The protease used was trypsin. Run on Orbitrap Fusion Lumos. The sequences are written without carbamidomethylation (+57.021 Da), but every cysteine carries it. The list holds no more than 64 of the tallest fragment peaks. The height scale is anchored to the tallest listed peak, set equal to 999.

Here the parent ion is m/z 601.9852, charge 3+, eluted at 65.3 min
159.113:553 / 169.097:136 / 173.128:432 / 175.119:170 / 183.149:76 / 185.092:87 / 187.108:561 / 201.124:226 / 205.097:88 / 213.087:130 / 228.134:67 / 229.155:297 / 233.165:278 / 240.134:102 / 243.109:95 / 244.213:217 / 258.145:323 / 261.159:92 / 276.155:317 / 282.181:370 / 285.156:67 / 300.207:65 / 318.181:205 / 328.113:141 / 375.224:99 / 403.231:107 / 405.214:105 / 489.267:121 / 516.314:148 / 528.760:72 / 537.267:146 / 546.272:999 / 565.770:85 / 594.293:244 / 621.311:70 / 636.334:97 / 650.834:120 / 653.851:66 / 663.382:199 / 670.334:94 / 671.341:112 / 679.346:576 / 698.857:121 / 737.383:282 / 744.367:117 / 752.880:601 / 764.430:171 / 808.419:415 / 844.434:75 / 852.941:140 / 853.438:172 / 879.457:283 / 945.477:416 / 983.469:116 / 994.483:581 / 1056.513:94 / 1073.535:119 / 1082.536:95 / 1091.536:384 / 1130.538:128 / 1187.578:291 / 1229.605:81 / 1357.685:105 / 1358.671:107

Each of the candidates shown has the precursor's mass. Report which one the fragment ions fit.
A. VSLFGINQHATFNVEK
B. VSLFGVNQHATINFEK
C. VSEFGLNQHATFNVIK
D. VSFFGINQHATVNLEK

Candidate A: VSLFGINQHATFNVEK. Matching b and y ions: 17 for A, 8 for B, 2 for C and 3 for D.

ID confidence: 0.99
Fragment matches:
mz,ion
159.113,a2
169.097,b2-H2O
173.128,int. SL-CO
187.108,b2
201.124,int. SL
205.097,int. FG
228.134,int. IN
233.165,int. LF-CO
243.109,int. NQ
258.145,y2-H2O
261.159,int. LF
276.155,y2
282.181,b3-H2O
285.156,int. GIN
318.181,int. LFG
375.224,y3
405.214,int. SLFG
489.267,y4
528.760,y9-NH3²⁺
537.267,y9²⁺
594.293,y10²⁺
636.334,y5
650.834,y11²⁺
670.334,y12-H2O²⁺
679.346,y12²⁺
737.383,y6
744.367,y13-NH3²⁺
752.880,y13²⁺
808.419,y7
852.941,y15²⁺
853.438,y15²⁺+i
945.477,y8
1056.513,y9-NH3
1073.535,y9
1187.578,y10
1357.685,y12
Probable co-eluting peptide: IPDDTFILDR, 2+, precursor 602.81. Ions: y1 175.119, y3 403.231, y4 516.314, y5 663.382, y6 764.430, y7 879.457, y8 994.483, y9 1091.536